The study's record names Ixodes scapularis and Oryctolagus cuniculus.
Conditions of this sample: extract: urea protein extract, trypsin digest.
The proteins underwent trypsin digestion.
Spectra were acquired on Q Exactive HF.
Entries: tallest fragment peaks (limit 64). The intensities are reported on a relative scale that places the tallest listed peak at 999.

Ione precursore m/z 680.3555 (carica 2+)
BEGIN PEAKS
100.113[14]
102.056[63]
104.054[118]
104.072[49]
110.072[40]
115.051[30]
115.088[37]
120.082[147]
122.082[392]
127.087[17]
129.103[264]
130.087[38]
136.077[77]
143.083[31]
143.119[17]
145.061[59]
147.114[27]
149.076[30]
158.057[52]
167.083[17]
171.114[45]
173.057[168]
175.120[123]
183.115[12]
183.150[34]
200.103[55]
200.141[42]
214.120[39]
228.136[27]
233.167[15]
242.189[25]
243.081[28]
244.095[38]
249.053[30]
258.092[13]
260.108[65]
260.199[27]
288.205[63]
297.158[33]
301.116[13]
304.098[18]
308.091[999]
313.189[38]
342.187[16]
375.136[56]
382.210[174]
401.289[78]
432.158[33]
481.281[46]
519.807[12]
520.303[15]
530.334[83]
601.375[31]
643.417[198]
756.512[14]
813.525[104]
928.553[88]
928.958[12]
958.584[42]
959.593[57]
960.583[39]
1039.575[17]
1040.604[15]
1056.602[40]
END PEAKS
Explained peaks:
175.120 → y1
288.205 → y2
401.289 → y3
530.334 → y4
643.417 → y5
813.525 → y7
928.553 → y8
1056.602 → y9
173.057 → b1
304.098 → b2
432.158 → b3
1039.575 → y9-17
519.807 → y9-18^2+
145.061 → a1
301.116 → QDG internal
375.136 → MQD internal
102.056 → imm. E
104.054 → imm. M
Possible sequences:
1) (carb)-EMQDGILELIR: 90%
Monoisotopic mass: 1358.6864 Da
Precursor error: +7.4 ppm
Explained intensity: 29%
Protein: Arginine kinase (A0A4D5RY41)
Protein's organism: Ixodes scapularis
Neutral mass: 1358.696 Da